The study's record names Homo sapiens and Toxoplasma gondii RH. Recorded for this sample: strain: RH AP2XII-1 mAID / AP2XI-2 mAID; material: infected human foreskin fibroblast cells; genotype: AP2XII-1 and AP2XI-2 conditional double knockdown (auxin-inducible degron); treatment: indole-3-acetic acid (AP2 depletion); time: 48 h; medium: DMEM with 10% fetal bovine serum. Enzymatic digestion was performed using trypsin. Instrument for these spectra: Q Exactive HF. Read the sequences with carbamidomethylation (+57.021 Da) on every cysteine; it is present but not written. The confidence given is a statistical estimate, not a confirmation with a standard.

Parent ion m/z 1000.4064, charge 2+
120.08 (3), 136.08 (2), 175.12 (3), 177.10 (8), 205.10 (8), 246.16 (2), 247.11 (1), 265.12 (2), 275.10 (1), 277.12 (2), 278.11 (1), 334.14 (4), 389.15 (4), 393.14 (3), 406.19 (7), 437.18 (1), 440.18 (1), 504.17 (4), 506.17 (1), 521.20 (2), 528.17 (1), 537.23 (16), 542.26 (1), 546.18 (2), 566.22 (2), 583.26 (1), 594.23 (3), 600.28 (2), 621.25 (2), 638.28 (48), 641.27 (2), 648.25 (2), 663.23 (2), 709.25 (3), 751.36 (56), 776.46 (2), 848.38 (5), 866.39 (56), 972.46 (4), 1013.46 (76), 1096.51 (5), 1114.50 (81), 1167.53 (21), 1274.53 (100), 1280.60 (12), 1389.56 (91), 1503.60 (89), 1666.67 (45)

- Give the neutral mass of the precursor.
  The calculation (m/z − 1.00728) × 2 returns 1998.798 Da.

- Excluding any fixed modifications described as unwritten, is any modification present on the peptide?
  The answer is no.

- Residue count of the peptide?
  It contains 16 residues.

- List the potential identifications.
  GFEYNDCTFDITMCAR (99%)

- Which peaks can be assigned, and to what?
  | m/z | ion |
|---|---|
| 120.08 | F immonium |
| 136.08 | Y immonium |
| 175.12 | y1 |
| 177.10 | a2 |
| 205.10 | b2 |
| 246.16 | y2 |
| 277.12 | internal FE |
| 278.11 | internal YN |
| 334.14 | b3 |
| 393.14 | internal YND |
| 406.19 | y3 |
| 440.18 | internal FEY |
| 537.23 | y4 |
| 621.25 | y5-NH3 |
| 638.28 | y5 |
| 709.25 | b6-NH3 |
| 751.36 | y6 |
| 848.38 | y7-H2O |
| 866.39 | y7 |
| 1013.46 | y8 |
| 1114.50 | y9 |
| 1274.53 | y10 |
| 1389.56 | y11 |
| 1503.60 | y12 |
| 1666.67 | y13 |

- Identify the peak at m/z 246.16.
  The annotation at m/z 246.16 is y2, which stands for the last 2 residues (AR), charge 1+.

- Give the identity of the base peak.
  The signal at m/z 1274.53 corresponds to y10, namely the last 10 residues (CTFDITMCAR), charge 1+.

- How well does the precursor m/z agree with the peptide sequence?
  The error is +3.6 ppm relative to the theoretical m/z of 1000.4028.

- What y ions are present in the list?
  y1, y2, y3, y4, y5, y6, y7, y8, y9, y10, y11, y12 and y13.